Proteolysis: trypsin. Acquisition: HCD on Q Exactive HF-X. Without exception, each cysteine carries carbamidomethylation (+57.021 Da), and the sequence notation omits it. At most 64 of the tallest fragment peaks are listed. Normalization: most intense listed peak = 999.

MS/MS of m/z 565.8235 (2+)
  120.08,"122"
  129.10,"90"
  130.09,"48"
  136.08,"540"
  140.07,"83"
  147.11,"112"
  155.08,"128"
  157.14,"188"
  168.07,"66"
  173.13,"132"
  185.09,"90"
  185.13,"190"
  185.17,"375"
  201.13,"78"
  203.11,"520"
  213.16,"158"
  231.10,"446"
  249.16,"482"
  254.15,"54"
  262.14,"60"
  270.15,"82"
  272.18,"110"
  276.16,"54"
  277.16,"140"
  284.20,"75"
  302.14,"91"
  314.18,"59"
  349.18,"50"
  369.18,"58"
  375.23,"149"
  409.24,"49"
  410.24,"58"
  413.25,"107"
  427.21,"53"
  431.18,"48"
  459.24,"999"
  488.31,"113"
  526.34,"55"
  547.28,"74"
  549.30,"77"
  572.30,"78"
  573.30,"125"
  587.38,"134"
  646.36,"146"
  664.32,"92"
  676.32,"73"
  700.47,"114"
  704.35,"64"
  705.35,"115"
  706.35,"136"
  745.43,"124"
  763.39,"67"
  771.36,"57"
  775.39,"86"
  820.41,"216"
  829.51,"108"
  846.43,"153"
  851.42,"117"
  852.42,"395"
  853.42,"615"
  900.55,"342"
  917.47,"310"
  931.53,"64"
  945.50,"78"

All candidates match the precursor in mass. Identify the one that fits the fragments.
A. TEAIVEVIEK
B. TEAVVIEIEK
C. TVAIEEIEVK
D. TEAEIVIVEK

D - TEAEIVIVEK.

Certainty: 0.90
Annotated peaks: {"129.10": "y(1)-18", "130.09": "y(1)-17", "147.11": "y(1)", "203.11": "a(2)", "231.10": "b(2)", "276.16": "y(2)", "302.14": "b(3)", "314.18": "internal-AEI", "375.23": "y(3)", "413.25": "internal-AEIV", "431.18": "b(4)", "488.31": "y(4)", "587.38": "y(5)", "700.47": "y(6)", "829.51": "y(7)", "900.55": "y(8)"}
Likely co-fragmented peptide: VLPGVDSISDK, charge 2, m/z 565.32; its peaks: b(2) 213.16, y(2) 262.14, y(3) 349.18, y(5) 549.30, y(6) 664.32, y(7) 763.39, y(8) 820.41, y(9) 917.47